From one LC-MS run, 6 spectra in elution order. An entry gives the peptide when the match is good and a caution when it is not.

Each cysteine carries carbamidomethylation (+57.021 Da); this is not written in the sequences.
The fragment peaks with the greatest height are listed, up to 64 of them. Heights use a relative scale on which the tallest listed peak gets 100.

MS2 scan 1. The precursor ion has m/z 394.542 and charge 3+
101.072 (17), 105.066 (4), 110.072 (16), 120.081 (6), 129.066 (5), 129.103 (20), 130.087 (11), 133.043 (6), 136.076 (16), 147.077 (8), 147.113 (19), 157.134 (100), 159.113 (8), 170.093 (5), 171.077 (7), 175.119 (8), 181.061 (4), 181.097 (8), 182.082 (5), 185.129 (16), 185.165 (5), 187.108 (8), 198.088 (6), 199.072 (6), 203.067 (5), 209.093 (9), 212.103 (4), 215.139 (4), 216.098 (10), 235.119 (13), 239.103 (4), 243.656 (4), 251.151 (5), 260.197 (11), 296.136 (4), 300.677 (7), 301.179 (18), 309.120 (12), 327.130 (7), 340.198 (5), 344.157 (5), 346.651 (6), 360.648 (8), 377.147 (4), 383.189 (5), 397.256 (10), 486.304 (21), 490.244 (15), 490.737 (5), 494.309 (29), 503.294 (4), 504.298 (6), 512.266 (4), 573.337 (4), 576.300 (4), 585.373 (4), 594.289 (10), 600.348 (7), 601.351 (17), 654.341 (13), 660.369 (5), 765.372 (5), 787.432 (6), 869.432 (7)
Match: AIQSQCPHLK, probability 0.99
Specificity: one end was not made by the enzyme
Identified fragments: imm(Q) (101.072) | imm(H) (110.072) | y1-H2O (129.103) | y1-NH3 (130.087) | imm(C(cam)) (133.043) | y1 (147.113) | a2 (157.134) | b2 (185.129) | int(QS-H2O) (198.088) | int(QS) (216.098) | int(PH) (235.119) | int(HL) (251.151) | y2 (260.197) | int(QSQ) (344.157) | b4-NH3 (383.189) | y3 (397.256) | y8-H2O++ (490.244) | y8-NH3++ (490.737) | y4 (494.309) | y5 (654.341) | y6-NH3 (765.372) | y7 (869.432)

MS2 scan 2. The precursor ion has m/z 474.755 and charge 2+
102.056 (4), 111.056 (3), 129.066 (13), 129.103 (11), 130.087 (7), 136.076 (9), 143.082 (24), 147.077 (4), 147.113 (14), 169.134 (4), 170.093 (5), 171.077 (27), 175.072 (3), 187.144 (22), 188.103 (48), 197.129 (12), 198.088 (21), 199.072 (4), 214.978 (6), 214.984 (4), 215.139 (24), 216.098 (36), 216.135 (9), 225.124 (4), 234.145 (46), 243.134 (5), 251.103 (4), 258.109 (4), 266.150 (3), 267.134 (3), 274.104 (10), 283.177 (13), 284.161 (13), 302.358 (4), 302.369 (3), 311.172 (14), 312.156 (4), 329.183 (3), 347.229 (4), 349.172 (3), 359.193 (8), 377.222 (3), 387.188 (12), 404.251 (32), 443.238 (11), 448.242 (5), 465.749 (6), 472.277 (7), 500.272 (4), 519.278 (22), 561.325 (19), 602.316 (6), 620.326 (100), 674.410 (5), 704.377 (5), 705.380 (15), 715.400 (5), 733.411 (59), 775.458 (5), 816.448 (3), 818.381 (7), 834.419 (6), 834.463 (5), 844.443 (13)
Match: NTITDGISK, probability 0.99
Specificity: one end was not made by the enzyme
Identified fragments: y1-H2O (129.103) | y1-NH3 (130.087) | y1 (147.113) | int(TI-CO) (187.144) | a2 (188.103) | int(TI-H2O) (197.129) | b2-H2O (198.088) | b2-NH3 (199.072) | int(TI) (215.139) | b2 (216.098) | y2-H2O (216.135) | y2 (234.145) | int(TDG) (274.104) | b3-H2O (311.172) | b3-NH3 (312.156) | b3 (329.183) | y3 (347.229) | int(ITDG) (387.188) | y4 (404.251) | precursor-H2O++ (465.749) | y5 (519.278) | y6-H2O (602.316) | y6 (620.326) | y7-H2O (715.400) | y7 (733.411) | y8-H2O (816.448) | y8 (834.463)

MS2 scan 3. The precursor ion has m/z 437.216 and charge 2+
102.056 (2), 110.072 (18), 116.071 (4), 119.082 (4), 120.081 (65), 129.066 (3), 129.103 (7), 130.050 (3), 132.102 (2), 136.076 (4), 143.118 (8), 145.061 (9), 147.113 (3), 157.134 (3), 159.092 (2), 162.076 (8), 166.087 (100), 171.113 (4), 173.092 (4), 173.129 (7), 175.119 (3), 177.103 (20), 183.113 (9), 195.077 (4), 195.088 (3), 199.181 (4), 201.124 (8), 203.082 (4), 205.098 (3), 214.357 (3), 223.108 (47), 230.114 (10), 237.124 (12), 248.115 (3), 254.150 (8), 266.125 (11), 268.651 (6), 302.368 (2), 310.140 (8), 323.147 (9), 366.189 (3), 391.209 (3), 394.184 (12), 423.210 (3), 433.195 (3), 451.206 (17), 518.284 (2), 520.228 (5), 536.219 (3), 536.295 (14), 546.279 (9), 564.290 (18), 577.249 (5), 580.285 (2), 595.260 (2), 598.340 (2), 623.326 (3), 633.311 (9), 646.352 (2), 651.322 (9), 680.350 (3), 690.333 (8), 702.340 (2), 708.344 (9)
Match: AGHGAGISGF, probability 0.99
Specificity: one end was not made by the enzyme
Identified fragments: imm(H) (110.072) | imm(F) (120.081) | b2 (129.066) | int(GI-CO) (143.118) | int(SG) (145.061) | y1 (166.087) | int(GI) (171.113) | int(IS-CO) (173.129) | int(IS-H2O) (183.113) | int(GH) (195.088) | int(IS) (201.124) | y2-H2O (205.098) | y2 (223.108) | b3-H2O (248.115) | b3 (266.125) | y3 (310.140) | b4 (323.147) | a5 (366.189) | b5 (394.184) | a6 (423.210) | b6-H2O (433.195) | b6 (451.206) | a7 (536.295) | b7-H2O (546.279) | b7 (564.290) | a8 (623.326) | b8-H2O (633.311) | b8 (651.322) | a9 (680.350) | b9-H2O (690.333) | b9 (708.344)

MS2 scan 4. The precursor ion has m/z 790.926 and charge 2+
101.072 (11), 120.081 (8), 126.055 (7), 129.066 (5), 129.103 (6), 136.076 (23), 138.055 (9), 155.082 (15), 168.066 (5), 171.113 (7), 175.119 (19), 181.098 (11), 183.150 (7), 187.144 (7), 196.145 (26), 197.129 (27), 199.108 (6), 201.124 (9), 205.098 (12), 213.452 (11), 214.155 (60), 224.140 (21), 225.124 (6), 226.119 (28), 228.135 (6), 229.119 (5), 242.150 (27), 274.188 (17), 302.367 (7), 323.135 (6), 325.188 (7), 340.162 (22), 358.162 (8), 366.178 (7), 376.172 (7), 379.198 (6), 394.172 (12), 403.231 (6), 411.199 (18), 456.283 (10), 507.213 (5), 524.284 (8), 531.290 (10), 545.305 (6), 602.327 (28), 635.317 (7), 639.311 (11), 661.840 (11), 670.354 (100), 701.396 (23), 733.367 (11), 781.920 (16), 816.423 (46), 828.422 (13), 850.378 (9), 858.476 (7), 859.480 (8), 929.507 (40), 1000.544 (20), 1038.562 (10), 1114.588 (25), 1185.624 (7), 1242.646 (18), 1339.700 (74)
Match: QLPGANALDVAQEVR, probability 0.99
Specificity: one end was not made by the enzyme
Identified fragments: a1 (101.072) | int(GA) (129.066) | int(PG) (155.082) | int(VA) (171.113) | y1 (175.119) | int(LD-CO) (201.124) | a2 (214.155) | b2-H2O (224.140) | b2-NH3 (225.124) | int(PGA) (226.119) | int(LD) (229.119) | b2 (242.150) | y2 (274.188) | int(PGAN) (340.162) | b4-NH3 (379.198) | y3 (403.231) | int(PGANA) (411.199) | int(PGANAL) (524.284) | y4 (531.290) | y5 (602.327) | b7-NH3 (635.317) | y13-NH3++ (661.840) | y13++ (670.354) | y6 (701.396) | precursor-H2O++ (781.920) | y7 (816.423) | y8 (929.507) | y9 (1000.544) | y10 (1114.588) | y11 (1185.624) | y12 (1242.646) | y13 (1339.700)

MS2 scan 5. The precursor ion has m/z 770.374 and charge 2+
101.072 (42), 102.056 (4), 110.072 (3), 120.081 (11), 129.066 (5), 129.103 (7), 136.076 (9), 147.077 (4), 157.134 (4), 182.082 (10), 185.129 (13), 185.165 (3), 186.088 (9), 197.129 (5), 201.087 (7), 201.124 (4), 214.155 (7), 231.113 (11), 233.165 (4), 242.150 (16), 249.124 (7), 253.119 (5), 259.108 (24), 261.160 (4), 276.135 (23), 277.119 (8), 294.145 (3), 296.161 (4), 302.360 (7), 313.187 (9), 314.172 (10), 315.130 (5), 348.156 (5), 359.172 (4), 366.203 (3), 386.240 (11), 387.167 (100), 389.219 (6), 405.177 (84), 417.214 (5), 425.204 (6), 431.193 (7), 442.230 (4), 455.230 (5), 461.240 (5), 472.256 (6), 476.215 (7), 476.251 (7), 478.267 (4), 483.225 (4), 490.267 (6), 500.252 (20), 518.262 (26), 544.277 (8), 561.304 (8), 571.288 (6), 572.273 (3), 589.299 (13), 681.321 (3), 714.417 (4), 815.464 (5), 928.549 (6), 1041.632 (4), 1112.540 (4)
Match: NAELGQFVDFSANK, probability 0.45
Identified fragments: imm(Q) (101.072) | imm(E) (102.056) | imm(F) (120.081) | y1-H2O (129.103) | b2 (186.088) | b3 (315.130) | y8-H2O++ (455.230) | y6 (681.321) | y10 (1112.540)

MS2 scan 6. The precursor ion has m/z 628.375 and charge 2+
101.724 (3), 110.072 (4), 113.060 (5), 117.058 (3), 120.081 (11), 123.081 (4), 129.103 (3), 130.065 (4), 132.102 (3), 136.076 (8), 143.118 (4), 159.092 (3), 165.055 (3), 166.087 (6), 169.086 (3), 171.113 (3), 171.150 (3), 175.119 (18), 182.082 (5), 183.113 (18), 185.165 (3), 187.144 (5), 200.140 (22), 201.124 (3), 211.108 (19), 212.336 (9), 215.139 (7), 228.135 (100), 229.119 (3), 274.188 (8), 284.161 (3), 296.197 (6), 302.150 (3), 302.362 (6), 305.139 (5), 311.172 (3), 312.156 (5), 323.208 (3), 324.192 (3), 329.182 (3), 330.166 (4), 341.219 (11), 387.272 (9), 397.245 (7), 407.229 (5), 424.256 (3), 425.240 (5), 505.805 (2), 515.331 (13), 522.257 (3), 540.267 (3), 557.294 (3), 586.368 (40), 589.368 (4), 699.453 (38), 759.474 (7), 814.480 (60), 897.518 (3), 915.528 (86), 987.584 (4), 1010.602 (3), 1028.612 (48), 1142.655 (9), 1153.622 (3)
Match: LNLTDLAQLVR, probability 0.99
Specificity: one end was not made by the enzyme
Identified fragments: y1 (175.119) | int(LT-CO) (187.144) | a2 (200.140) | int(DL-CO) (201.124) | b2-NH3 (211.108) | int(LT) (215.139) | b2 (228.135) | int(DL) (229.119) | y2 (274.188) | int(NLT-H2O) (311.172) | int(LTD-H2O) (312.156) | b3-H2O (323.208) | b3-NH3 (324.192) | int(NLT) (329.182) | int(LTD) (330.166) | b3 (341.219) | y3 (387.272) | b4-H2O (424.256) | b4-NH3 (425.240) | y9-H2O++ (505.805) | y4 (515.331) | b5-NH3 (540.267) | b5 (557.294) | y5 (586.368) | y6 (699.453) | y7 (814.480) | y8-H2O (897.518) | y8 (915.528) | y9-H2O (1010.602) | y9 (1028.612) | y10 (1142.655)

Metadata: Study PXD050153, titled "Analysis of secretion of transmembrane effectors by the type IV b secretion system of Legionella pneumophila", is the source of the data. Species: Legionella pneumophila. The study asks how transmembrane-domain effectors of Legionella pneumophila are secreted by the type IVb (Dot/Icm) secretion system. Bacterial crude membranes were separated on a sucrose density gradient into 12 fractions, and fractions were analysed by in-gel digestion and LC-MS/MS to profile effector localisation. Some inner membrane samples were urea-extracted before analysis. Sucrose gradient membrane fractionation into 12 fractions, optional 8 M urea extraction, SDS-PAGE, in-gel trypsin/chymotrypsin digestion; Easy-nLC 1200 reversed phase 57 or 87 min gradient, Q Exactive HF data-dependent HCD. Protein digestion was performed with trypsin. Fragmentation method: HCD.